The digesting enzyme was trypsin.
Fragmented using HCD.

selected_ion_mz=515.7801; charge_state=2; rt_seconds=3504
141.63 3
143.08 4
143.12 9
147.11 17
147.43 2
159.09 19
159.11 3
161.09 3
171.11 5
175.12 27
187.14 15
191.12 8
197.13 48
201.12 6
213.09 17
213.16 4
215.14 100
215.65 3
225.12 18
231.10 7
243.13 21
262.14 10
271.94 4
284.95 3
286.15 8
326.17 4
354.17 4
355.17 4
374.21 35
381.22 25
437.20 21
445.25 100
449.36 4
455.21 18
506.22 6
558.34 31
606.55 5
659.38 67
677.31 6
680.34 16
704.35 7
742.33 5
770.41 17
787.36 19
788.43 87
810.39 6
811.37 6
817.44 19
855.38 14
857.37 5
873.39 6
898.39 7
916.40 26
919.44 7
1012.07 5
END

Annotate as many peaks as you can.
y1 = 175.12, y3 = 374.21, y4 = 445.25, y5 = 558.34, y6 = 659.38, y7 = 788.43, b2 = 243.13, y2-17 = 286.15, y7-18 = 770.41, b2-18 = 225.12, b3-18 = 354.17, b4-18 = 455.21, a2 = 215.14, int. AA = 143.08, int. ET-18 = 213.09, int. ET = 231.10

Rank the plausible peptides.
EIETLAAQR
Confidence in the match: 99%
Alternatives: none close

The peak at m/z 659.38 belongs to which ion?
The m/z 659.38 peak is y6, meaning the last 6 residues (TLAAQR), charge 1+.

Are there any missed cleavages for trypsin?
Missed cleavages: none.

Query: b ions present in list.
b2.

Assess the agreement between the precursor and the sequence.
Calc. m/z 515.7800, error +0.2 ppm.